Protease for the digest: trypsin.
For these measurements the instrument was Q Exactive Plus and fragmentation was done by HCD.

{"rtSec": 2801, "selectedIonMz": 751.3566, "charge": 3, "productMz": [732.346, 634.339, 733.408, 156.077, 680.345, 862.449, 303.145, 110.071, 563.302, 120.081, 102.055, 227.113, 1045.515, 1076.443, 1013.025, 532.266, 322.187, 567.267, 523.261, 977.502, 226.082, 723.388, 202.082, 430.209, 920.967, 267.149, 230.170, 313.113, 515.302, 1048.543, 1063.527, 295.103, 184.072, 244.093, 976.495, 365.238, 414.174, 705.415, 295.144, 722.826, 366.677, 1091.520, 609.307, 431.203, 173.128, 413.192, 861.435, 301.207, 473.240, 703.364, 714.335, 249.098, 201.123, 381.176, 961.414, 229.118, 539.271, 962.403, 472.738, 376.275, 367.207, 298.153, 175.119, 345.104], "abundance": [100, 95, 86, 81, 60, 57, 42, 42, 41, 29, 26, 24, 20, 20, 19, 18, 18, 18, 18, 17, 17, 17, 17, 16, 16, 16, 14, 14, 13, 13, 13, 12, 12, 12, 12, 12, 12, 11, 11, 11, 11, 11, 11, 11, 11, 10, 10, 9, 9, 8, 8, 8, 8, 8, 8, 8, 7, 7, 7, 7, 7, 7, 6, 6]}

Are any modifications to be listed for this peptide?
Yes. Reportable: a TMT 6/10/11-plex tag on the N-terminus.

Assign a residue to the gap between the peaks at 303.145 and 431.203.
The interval measures 128.058 and matches glutamine (Q), residue mass 128.059.

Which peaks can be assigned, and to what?
- y6+, 732.346
- b4+, 634.339
- b5+, 733.408
- b6+, 862.449
- y2+, 303.145
- imm H, 110.071
- b3+, 563.302
- imm F, 120.081
- imm E, 102.055
- b8-H2O+, 1045.515
- y9+, 1076.443
- PGFQH internal, 567.267
- EN-H2O internal, 226.082
- NS internal, 202.082
- PGFQ internal, 430.209
- intact tag, 230.170
- b8+, 1063.527
- NS-H2O internal, 184.072
- EN internal, 244.093
- b7+, 976.495
- y3-NH3+, 414.174
- a5+, 705.415
- y6++, 366.677
- y3+, 431.203
- SI-CO internal, 173.128
- y3-H2O+, 413.192
- b1+, 301.207
- SI internal, 201.123
- y8+, 961.414
- VE internal, 229.118
- DND internal, 345.104

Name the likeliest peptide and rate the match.
1) [+229.1629]-AFDAVENSIDNDPGFQHF (confidence 0.99)

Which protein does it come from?
4-alpha-glucanotransferase (malQ, A0A6P1ZBY7), residues 116 to 133.

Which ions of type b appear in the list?
b1, b3, b4, b5, b6, b7 and b8.